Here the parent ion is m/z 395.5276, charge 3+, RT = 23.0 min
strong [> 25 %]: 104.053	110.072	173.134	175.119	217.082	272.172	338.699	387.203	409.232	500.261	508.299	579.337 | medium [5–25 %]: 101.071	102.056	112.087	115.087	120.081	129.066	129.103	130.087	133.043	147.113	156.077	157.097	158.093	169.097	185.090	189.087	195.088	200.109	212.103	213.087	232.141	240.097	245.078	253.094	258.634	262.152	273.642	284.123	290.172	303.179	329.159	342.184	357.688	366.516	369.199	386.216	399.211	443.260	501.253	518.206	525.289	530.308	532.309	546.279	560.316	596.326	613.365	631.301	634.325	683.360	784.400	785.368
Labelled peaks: 102.06 = E immonium | 110.07 = H immonium | 112.09 = R-NH3 immonium | 157.10 = a2 | 158.09 = y1-NH3 | 175.12 = y1 | 185.09 = b2 | 232.14 = y2 | 342.18 = y7++ | 366.52 = y11+++ | 369.20 = y3 | 525.29 = y5 | 596.33 = y6 | 683.36 = y7 | 784.40 = y8
Best hit: SPSETSAGVHGR
P(correct): 99%
Also possible: n/a
Formula: C47H77N17O19
Monoisotopic mass: 1183.5582 Da
Backbone bonds with an ion: 9 of 11
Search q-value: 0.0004
Protein match: Scavenger receptor class F member 2 (SCARF2, A0A8V0X4J5)
Protein's organism: Gallus gallus
Observed mass: 1183.561 Da

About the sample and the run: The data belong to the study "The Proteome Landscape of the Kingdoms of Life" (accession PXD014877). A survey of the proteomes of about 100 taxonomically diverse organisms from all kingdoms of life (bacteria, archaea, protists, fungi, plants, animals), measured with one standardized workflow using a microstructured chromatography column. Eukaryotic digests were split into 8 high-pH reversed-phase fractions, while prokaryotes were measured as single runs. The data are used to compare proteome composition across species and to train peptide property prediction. Sample conditions: organism: Gallus gallus; fraction: high-pH fraction 7. Enzyme used for proteolysis: trypsin. Spectra were recorded on Q Exactive using HCD fragmentation.